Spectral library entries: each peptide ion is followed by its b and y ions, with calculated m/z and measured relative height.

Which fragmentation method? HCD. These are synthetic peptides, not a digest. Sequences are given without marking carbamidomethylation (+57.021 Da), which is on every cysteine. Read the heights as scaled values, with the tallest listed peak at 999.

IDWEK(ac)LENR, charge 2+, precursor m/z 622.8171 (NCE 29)
175.119	90	y1
229.118	270	b2
289.162	300	y2
415.198	120	b3
415.722	20	y6(2+)
418.204	430	y3
508.762	669	y7(2+)
531.289	689	y4
544.240	110	b4
701.394	999	y5
714.346	90	b5
830.437	829	y6
1016.516	619	y7
1131.543	639	y8

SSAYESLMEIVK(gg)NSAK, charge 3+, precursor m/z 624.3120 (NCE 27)
147.113	180	y1
175.071	649	b2
218.150	120	y2
246.108	180	b3
305.182	120	y3
331.185	40	y5(2+)
380.719	190	y6(2+)
409.172	70	b4
419.225	430	y4
437.261	150	y7(2+)
501.783	30	y8(2+)
538.214	80	b5
567.303	230	y9(2+)
623.845	480	y10(2+)
625.246	60	b6
661.363	869	y5
667.361	450	y11(2+)
731.882	719	y12(2+)
738.330	60	b7
760.431	999	y6
813.414	849	y13(2+)
848.932	919	y14(2+)
869.371	50	b8
873.515	629	y7
892.448	150	y15(2+)
998.414	150	b9
1002.558	649	y8
1133.598	440	y9
1246.682	80	y10
1333.714	160	y11
1462.757	50	y12

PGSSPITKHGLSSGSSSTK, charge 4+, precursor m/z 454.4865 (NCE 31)
147.113	500	y1
155.081	290	b2
211.616	40	y4(2+)
242.114	140	b3
248.160	190	y2
302.500	150	b9(3+)
321.507	70	b10(3+)
329.146	699	b4
335.193	260	y3
422.225	490	y4
426.198	729	b5
481.756	350	b10(2+)
496.267	160	y15(3+)
509.257	370	y5
524.257	410	y11(2+)
538.298	220	b11(2+)
539.282	200	b6
566.278	999	y6
573.295	50	y18(3+)
581.814	70	b12(2+)
588.304	160	y12(2+)
625.330	70	b13(2+)
638.828	380	y13(2+)
653.310	679	y7
653.841	110	b14(2+)
695.370	60	y14(2+)
697.357	50	b15(2+)
740.342	539	y8
743.897	80	y15(2+)
910.448	180	y10
1047.506	70	y11

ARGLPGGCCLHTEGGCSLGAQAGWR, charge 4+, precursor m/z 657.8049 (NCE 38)
175.119	340	y1
309.161	40	y5(2+)
361.198	60	y2
398.251	240	b4
418.220	290	y3
489.257	420	y4
552.325	90	b6
590.279	200	b11(2+)
609.347	110	b7
617.315	250	y5
640.803	150	b12(2+)
688.353	210	y6
705.324	240	b13(2+)
733.835	150	b14(2+)
745.374	999	y7
762.346	270	b15(2+)
769.377	90	b8
842.361	110	b16(2+)
858.458	100	y8
885.877	100	b17(2+)
929.408	120	b9
945.490	60	y9
1042.492	180	b10
1179.551	90	b11

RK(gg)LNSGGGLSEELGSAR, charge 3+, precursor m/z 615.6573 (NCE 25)
175.119	30	y1
246.156	10	y2
333.188	60	y3
385.717	30	b6(2+)
390.210	460	y4
414.228	30	b7(2+)
424.709	50	y8(2+)
442.738	240	b8(2+)
481.251	20	y9(2+)
499.281	350	b9(2+)
503.294	270	y5
512.330	40	b3
538.273	20	y11(2+)
542.797	210	b10(2+)
607.318	160	b11(2+)
610.299	80	y13(2+)
626.373	90	b4
632.336	350	y6
671.839	230	b12(2+)
713.405	80	b5
728.381	120	b13(2+)
756.892	30	b14(2+)
761.379	380	y7
770.427	90	b6
827.448	90	b7
848.411	999	y8
884.470	290	b8
961.495	60	y9
997.554	190	b9
1018.516	50	y10
1075.538	60	y11
1084.586	30	b10

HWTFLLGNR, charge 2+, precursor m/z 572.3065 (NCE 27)
175.119	40	y1
324.146	619	b2
346.183	60	y3
360.214	40	y6(2+)
425.193	40	b3
459.267	60	y4
503.777	30	y8(2+)
685.346	20	b5
719.420	190	y6
798.430	30	b6
820.468	999	y7
1006.547	559	y8

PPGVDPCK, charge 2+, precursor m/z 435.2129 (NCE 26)
147.113	80	y1
195.113	20	b2
307.143	50	y2
351.203	20	b4
386.687	779	y7(2+)
404.196	999	y3
466.230	939	b5
519.223	30	y4
618.292	20	y5
675.313	130	y6
723.313	90	b7
772.366	370	y7

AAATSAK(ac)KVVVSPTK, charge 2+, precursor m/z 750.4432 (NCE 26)
143.081	90	b2
214.119	90	b3
315.166	120	b4
345.213	669	y3
432.245	999	y4
531.314	160	y5
593.364	120	y11(2+)
630.382	280	y6
643.341	120	b7
643.888	649	y12(2+)
679.406	699	y13(2+)
714.925	160	y14(2+)
729.451	290	y7
857.545	300	y8
870.504	280	b9
969.573	300	b10
1027.651	310	y9
1068.641	599	b11
1098.688	160	y10
1155.673	430	b12
1185.720	519	y11
1286.768	100	y12

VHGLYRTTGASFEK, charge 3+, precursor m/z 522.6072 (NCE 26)
147.113	60	y1
237.135	290	b2
276.155	20	y2
294.156	20	b3
572.299	30	b11(2+)
580.291	30	y10(2+)
636.833	60	y11(2+)
638.314	10	y6
645.833	10	b12(2+)
665.344	999	y12(2+)
710.354	40	b13(2+)
733.873	60	y13(2+)

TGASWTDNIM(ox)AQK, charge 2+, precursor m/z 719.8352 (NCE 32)
147.113	160	y1
159.076	919	b2
230.114	440	b3
275.171	100	y2
317.146	240	b4
346.208	270	y3
493.244	330	y4
503.225	70	b5
561.766	50	y9(2+)
606.328	120	y5
720.371	240	y6
833.342	10	b8
835.398	420	y7
936.445	999	y8
946.427	40	b9
1122.525	310	y9
1209.557	250	y10
1280.594	30	y11